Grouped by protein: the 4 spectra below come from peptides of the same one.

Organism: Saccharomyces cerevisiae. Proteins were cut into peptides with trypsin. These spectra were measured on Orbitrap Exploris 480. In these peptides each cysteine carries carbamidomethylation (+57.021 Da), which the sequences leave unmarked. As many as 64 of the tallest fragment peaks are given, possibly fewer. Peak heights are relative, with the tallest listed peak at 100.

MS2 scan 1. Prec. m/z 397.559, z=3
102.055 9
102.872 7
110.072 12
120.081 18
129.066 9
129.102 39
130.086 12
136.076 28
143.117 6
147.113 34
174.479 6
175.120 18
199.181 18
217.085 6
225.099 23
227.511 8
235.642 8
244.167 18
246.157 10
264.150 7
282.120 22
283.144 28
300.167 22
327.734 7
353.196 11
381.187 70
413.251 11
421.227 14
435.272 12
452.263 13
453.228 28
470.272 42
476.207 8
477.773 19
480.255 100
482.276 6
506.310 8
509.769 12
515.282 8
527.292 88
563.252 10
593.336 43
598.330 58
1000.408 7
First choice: SHGVVIAGGIH[+15.9949]K
Confidence: fairly confident
Other contenders: none close
Peaks accounted for:
imm. H	110.072
internal AG	129.066
y1-H2O	129.102
y1-NH3	130.086
y1	147.113
b2	225.099
y4++	235.642
y5++	264.150
b3	282.120
y2-NH3	283.144
y2	300.167
a4	353.196
b4	381.187
y3	413.251
y4-H2O	452.263
y4	470.272
b5	480.255
y5	527.292
b6	593.336
y6	598.330

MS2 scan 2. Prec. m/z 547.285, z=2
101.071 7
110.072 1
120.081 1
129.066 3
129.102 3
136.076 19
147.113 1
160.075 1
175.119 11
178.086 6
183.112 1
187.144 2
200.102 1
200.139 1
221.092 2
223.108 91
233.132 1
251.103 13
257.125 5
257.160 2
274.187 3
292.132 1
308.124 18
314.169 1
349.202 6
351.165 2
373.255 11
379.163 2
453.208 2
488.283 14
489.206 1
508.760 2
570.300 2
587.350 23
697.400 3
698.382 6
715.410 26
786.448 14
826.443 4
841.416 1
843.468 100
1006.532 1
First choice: SYGAQVDVVR
Confidence: confident
Other contenders: none close
Peaks accounted for:
imm. Q	101.071
internal GA	129.066
imm. Y	136.076
y1	175.119
internal AQ	200.102
internal YG	221.092
a2	223.108
b2	251.103
internal GAQ	257.125
y2-NH3	257.160
y2	274.187
b3	308.124
internal VDV	314.169
y6-H2O++	349.202
a4	351.165
y3	373.255
b4	379.163
y4	488.283
b5-H2O	489.206
y5	587.350
y6-H2O	697.400
y6-NH3	698.382
y6	715.410
y7	786.448
y8-NH3	826.443
y8	843.468
y9	1006.532

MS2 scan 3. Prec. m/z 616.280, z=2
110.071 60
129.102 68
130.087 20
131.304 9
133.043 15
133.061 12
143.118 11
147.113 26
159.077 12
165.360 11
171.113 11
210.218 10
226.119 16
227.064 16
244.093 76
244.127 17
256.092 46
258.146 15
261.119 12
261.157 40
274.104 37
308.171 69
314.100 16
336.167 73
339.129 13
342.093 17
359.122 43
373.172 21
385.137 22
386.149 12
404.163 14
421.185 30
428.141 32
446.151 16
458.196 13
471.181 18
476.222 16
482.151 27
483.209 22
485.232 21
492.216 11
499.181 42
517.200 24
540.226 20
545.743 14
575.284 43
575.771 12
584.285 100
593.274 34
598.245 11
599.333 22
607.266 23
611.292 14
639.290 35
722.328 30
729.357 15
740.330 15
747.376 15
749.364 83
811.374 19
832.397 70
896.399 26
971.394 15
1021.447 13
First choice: [+27.9949]-IGHM[+15.9949]GVTACNK
Confidence: fairly confident
Other contenders: none close
Peaks accounted for:
imm. H	110.071
y1-H2O	129.102
y1-NH3	130.087
imm. C(cam)	133.043
y1	147.113
a2	171.113
y2-NH3	244.127
internal GVT	258.146
y2	261.157
a3	308.171
b3	336.167
y3-NH3	404.163
y3	421.185
b4	483.209
y4	492.216
b5	540.226
y10++	545.743
precursor-CH4SO++	584.285
y5	593.274
b6	639.290
b7-H2O	722.328
b7	740.330
b8-CH4SO	747.376
y7	749.364
b8	811.374
y8-CH4SO	832.397
y8	896.399
b9	971.394

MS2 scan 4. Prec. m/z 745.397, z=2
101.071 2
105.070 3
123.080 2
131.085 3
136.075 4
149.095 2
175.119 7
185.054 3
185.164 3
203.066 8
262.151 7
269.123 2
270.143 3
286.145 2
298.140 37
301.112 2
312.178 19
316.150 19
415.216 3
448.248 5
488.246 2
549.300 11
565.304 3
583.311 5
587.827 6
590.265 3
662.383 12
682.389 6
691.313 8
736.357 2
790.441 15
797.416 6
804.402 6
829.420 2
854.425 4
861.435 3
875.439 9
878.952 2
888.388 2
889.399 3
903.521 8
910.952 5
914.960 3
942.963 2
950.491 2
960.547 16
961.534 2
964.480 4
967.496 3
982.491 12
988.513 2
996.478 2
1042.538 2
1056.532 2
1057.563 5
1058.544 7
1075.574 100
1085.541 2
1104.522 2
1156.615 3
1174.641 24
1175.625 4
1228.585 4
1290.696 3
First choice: DSLVN[+0.9840]GLQLTSVSR
Confidence: confident
Other contenders: none close
Peaks accounted for:
imm. Q	101.071
y1	175.119
b2-H2O	185.054
b2	203.066
y2	262.151
b3-H2O	298.140
b3	316.150
b4	415.216
y4	448.248
y5	549.300
y11++	587.827
y6	662.383
y7	790.441
y8	903.521
y9	960.547
b10	1042.538
y10-H2O	1057.563
y10-NH3	1058.544
y10	1075.574
y11	1174.641

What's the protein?
Alanine--glyoxylate aminotransferase 1 (AGX1, P43567).

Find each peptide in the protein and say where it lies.
SYGAQVDVVR (107-116), DSLVNGLQLTSVSR (295-308), SHGVVIAGGIHK (335-346), IGHMGVTACNK (355-365).

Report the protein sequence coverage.
The peptides include 47 of the 385 residues of the protein (12%).